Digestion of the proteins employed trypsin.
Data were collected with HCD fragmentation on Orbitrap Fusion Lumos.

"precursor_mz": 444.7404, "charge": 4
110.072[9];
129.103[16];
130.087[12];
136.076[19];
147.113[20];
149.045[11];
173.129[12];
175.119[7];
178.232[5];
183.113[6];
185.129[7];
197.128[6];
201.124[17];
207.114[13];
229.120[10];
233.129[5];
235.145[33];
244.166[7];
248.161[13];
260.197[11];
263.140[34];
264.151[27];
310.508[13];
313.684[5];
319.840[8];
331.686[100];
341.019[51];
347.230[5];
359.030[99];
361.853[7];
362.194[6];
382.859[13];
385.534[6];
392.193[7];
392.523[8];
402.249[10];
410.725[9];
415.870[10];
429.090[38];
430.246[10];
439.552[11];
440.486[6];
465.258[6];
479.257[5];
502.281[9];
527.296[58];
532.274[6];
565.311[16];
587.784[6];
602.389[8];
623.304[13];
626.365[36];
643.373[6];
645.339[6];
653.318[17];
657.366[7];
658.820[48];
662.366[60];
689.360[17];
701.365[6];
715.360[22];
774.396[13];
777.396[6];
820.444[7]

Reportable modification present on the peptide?
The answer is yes: carbamidomethylation on C10.

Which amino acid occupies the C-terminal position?
Lysine, symbol K.

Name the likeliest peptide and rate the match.
HRVQELGHGC(cam)AALVTK, probability 99%

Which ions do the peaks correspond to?
b12^2 at 658.820; b13^2 at 715.360; y1 at 147.113; y1-H2O at 129.103; b11^2 at 623.304; y2 at 248.161; y1-NH3 at 130.087; b12^3 at 439.552; b11^3 at 415.870; imm(H) at 110.072; b7^2 at 410.725; b8^3 at 319.840; y6 at 602.389; b10^3 at 392.193; b7 at 820.444; b10^2 at 587.784; prec-NH3^4 at 440.486; y3 at 347.230; b8^2 at 479.257

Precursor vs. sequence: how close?
The mass error is +3.6 ppm, as the calculated m/z is 444.7388.

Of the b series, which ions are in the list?
b7, b8, b10, b11, b12 and b13.

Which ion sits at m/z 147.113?
m/z 147.113 is identified as y1, representing the last residue (K), charge 1+.

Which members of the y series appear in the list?
y1, y2, y3 and y6.